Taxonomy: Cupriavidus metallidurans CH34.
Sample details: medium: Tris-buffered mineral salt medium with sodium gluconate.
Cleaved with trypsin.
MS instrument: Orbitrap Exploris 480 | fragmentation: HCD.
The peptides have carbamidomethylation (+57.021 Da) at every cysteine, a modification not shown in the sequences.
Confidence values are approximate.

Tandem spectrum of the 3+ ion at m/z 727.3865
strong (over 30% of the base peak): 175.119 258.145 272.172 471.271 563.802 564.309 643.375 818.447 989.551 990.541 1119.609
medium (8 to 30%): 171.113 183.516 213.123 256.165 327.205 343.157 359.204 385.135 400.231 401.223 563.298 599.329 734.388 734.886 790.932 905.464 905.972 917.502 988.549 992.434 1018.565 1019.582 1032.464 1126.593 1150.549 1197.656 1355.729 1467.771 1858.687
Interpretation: SGLIGGDLPNHTTVFTVAPGAR
Reliability: near certain, 99%
Other possibilities: nothing close
Elemental formula: C96H154N28O30
Error: -0.4 ppm
Intensity explained: 37%
Source protein: Membrane protein insertase YidC (yidC, Q1LH91)
Position in protein: 133-154
Measured neutral mass: 2179.138 Da
Order taken from the database: S1-L3, G5-D7, P9-H11, T13-V14, F15-V17, P19-A21
Ion assignments:
* 175.119 = y1
* 400.231 = y4
* 471.271 = y5
* 818.447 = y8
* 1018.565 = y10
* 1119.609 = y11
* 1467.771 = y14
* 734.388 = y14^2+
* 790.932 = y15^2+
* 905.464 = y18^2+
* 258.145 = b3
* 734.886 = y14^2+ isotope
* 905.972 = y18^2+ isotope